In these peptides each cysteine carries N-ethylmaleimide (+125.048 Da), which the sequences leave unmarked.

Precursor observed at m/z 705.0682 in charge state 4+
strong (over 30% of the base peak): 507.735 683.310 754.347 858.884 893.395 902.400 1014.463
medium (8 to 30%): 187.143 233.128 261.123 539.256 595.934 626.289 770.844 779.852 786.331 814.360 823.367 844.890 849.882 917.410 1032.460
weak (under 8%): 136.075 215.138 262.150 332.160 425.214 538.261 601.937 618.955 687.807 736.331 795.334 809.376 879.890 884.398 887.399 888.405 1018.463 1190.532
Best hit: TLADHSDMYRPSPSSASPYAGSNYSR
Chance of being right: 99%
Next best: none in contention
Modified residues: none
Chemical formula: C119H177N35O43S
Error: -0.8 ppm
Share of listed intensity explained: 85%
Bond coverage: 16 of 25
Neutral mass: 2816.244 Da
Order taken from the database: T1-L2, A3-H5, S6-R10, P11-S12, S25-R26
Identified fragments: Imm-Y at 136.075, a2 at 187.143, b2 at 215.138, y4-H2O++ at 261.123, y2 at 262.150, internal PYA at 332.160, y3 at 425.214, y9++ at 507.735, b5 at 538.261, y4 at 539.256, b17+++ at 601.937, y5 at 626.289, y6 at 683.310, b12++ at 687.807, b13++ at 736.331, y7 at 754.347, b14-H2O++ at 770.844, b14++ at 779.852, b15++ at 823.367, b16-H2O++ at 849.882, b16++ at 858.884, b17-H2O++ at 893.395, b17++ at 902.400, y8 at 917.410, y9 at 1014.463, b19++ at 1032.460, b10 at 1190.532

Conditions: Species in the dataset: Yarrowia lipolytica and Rhodotorula toruloides. Sample conditions: strain: IFO0880; material: cells; method: label-free data-dependent acquisition, Orbitrap Fusion Lumos. The protein sample was treated with trypsin for digestion. Fragmentation was carried out by HCD.